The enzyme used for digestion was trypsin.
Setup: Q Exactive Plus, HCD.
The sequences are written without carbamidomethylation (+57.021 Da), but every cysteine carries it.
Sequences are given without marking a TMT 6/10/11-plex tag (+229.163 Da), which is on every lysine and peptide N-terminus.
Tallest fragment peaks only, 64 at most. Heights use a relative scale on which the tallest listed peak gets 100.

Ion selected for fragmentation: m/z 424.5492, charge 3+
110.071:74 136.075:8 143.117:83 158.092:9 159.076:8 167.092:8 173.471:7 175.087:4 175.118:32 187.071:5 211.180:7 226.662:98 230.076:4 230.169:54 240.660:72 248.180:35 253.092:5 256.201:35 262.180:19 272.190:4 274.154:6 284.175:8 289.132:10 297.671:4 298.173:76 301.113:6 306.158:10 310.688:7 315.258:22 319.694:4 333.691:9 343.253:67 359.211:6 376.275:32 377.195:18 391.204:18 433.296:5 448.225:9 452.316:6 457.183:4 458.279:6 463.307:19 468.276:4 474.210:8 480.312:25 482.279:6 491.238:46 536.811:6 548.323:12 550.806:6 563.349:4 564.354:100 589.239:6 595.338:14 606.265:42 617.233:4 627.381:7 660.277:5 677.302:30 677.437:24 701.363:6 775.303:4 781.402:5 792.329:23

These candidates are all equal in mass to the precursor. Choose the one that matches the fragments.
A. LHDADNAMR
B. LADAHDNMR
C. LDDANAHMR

Best fit: A
Count the b and y ions that match: 16 for A, 3 for B and 4 for C.

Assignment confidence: 99%
Marked peaks:
175.12: y_1
306.16: y_2
377.20: y_3
491.24: y_4
606.27: y_5
677.30: y_6
792.33: y_7
343.25: b_1
480.31: b_2
240.66: b_2^2
595.34: b_3
298.17: b_3^2
333.69: b_4^2
781.40: b_5
391.20: b_5^2
448.23: b_6^2
158.09: y_1-NH3
289.13: y_2-NH3
474.21: y_4-NH3
589.24: y_5-NH3
660.28: y_6-NH3
775.30: y_7-NH3
315.26: a_1
452.32: a_2
159.08: internal-DA-CO
187.07: internal-DA
230.08: internal-DN
253.09: internal-HD
301.11: internal-ADN
110.07: imm. H
230.17: whole tag